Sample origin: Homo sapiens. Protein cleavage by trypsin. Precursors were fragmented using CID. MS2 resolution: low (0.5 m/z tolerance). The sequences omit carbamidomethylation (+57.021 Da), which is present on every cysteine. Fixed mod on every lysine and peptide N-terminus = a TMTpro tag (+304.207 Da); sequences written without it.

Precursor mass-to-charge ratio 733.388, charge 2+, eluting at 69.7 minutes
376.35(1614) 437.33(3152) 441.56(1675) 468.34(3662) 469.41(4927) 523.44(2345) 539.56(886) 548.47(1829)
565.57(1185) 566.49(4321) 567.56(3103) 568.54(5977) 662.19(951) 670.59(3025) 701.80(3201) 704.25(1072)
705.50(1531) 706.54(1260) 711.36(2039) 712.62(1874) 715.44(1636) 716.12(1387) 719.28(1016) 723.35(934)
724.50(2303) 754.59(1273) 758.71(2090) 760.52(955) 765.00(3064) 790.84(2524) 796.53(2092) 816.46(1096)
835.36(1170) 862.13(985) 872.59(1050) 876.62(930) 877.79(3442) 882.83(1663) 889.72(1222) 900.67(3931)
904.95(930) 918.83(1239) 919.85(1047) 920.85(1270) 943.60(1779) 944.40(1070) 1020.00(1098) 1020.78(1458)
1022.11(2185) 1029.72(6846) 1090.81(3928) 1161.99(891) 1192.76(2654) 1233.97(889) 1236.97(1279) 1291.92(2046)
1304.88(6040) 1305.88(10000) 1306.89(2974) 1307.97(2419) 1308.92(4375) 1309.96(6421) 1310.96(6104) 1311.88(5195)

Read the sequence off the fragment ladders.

Precursor: m/z 733.388; charge: 2+; neutral mass: 1464.761 Da.

Start at 19.018 (water plus a proton) and follow the y series from the C-terminus:
y(n) 437.33: +418.31 = a gap that this step does not resolve
y(n) 566.49: +129.16 = E
y(n) 796.53: +230.04 = possibly D + D, or E + T, or M + V (order not shown)
y(n) 943.60: +147.07 = F
y(n) 1090.81: +147.21 = F
Between the last y ion and the whole peptide (MH+): 374.96 = A with the terminal +304.21

b series (read from the N-terminus; start 1.007, a proton):
b1 376.35: +375.34 = A with the terminal +304.21
b2 523.44: +147.09 = F
b3 670.59: +147.15 = F
b5 900.67: +230.08 = possibly D + D, or E + T, or M + V (order not shown)
b6 1029.72: +129.05 = E
b7 1192.76: +163.04 = Y
b8 1291.92: +99.16 = V
Beyond the last b ion, up to the whole peptide (MH+, less water): 155.84 = R

These steps get as far as AFF<230.08>EYVR, leaving the gaps open.

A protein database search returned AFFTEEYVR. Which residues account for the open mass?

The gap of 230.08 is TE, calculated 230.090.
Whole peptide: calculated 1464.757 Da, measured 1464.761.

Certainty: 99%
Peaks accounted for: 376.35 = b1+, 437.33 = y3+, 523.44 = b2+, 548.47 = y4-H2O+, 566.49 = y4+, 670.59 = b3+, 724.50 = p-H2O++, 796.53 = y6+, 900.67 = b5+, 943.60 = y7+, 1029.72 = b6+, 1090.81 = y8+, 1192.76 = b7+, 1291.92 = b8+